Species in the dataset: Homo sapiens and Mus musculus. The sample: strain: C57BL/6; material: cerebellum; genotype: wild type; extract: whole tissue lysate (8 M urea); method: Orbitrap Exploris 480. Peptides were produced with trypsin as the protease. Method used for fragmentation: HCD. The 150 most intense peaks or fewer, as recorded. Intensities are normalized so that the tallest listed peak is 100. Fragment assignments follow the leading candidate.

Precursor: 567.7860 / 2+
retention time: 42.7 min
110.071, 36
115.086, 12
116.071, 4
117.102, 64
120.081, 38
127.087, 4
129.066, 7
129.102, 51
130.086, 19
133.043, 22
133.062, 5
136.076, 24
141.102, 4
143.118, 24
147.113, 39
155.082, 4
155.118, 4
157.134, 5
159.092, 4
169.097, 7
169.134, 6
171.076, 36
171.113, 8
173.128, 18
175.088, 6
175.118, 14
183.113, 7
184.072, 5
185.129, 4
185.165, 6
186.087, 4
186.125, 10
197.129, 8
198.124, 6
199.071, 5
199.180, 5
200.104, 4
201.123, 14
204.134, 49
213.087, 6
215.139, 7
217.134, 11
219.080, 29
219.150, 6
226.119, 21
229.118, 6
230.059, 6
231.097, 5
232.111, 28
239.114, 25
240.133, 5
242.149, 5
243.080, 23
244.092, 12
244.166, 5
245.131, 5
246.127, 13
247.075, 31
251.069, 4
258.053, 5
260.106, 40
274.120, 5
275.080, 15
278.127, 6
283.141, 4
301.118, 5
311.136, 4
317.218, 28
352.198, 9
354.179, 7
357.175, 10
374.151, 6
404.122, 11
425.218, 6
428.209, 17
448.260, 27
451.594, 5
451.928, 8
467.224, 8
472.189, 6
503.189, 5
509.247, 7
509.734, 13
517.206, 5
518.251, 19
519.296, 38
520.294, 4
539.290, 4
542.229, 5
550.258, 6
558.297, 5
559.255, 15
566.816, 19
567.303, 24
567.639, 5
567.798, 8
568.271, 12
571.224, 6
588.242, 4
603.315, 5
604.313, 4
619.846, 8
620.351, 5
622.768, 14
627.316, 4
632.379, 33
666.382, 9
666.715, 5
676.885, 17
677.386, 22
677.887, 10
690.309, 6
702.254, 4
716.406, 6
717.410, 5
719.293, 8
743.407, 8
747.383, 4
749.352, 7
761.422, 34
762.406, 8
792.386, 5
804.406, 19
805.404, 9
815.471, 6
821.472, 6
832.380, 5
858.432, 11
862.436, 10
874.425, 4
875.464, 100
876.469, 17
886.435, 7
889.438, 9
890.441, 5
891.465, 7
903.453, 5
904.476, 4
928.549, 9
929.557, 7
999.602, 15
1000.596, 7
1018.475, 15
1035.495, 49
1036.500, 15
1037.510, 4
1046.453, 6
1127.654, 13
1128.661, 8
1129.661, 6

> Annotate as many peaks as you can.
147.113 [y1 +K] | 204.134 [y2 +G] | 317.218 [y3 +L] | 448.260 [y4 +M] | 519.296 [y5 +A] | 632.379 [y6 +L] | 761.422 [y7 +E] | 875.464 [y8 +N] | 1035.495 [y9 +C(cam)] | 518.251 [y9^2] | 260.106 [b2 +VC(cam)] | 374.151 [b3 +N] | 503.189 [b4 +E] | 129.102 [y1-H2O] | 130.086 [y1-NH3] | 186.125 [y2-H2O] | 743.407 [y7-H2O] | 858.432 [y8-NH3] | 1018.475 [y9-NH3] | 509.247 [y9-H2O^2] | 509.734 [y9-NH3^2] | 232.111 [a2] | 357.175 [internal NEL] | 404.122 [internal C(cam)NE] | 517.206 [internal C(cam)NEL] | 133.043 [C(cam) immonium] | 876.469 [y8+i] | 1036.500 [y9+i] | 1037.510 [y9+2i]

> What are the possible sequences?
{"VC(cam)NELAMLGK": 0.99}

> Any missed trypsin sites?
There are none.